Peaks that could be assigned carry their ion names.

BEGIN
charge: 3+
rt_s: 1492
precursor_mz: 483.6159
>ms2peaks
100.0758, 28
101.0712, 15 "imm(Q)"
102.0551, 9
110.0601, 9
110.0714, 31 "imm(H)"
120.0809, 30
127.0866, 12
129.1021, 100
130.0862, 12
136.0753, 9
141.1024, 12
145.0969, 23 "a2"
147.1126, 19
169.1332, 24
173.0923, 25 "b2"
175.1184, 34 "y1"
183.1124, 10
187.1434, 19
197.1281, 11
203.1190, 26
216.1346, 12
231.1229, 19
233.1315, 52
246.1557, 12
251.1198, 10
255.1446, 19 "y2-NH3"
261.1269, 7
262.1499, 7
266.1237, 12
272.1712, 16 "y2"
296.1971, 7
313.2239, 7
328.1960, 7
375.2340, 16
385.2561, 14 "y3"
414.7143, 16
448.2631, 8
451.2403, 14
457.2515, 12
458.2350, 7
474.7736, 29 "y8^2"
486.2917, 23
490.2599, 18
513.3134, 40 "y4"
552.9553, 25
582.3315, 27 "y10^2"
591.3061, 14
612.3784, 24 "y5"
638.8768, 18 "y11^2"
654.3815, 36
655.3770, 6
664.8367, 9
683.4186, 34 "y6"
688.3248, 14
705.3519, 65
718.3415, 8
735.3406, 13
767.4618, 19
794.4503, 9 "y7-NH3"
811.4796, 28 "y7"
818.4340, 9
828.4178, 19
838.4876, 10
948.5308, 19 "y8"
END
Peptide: ATLSKHQAVQLPR
Posterior probability: 0.99
Mods: none | Calculated mass: 1447.8259 Da | Bond coverage: 10 of 12 | Species: Homo sapiens

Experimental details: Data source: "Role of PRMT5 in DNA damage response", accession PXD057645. The sample is from Homo sapiens. Digestion of the proteins employed trypsin. Measured on Orbitrap Exploris 240 (HCD).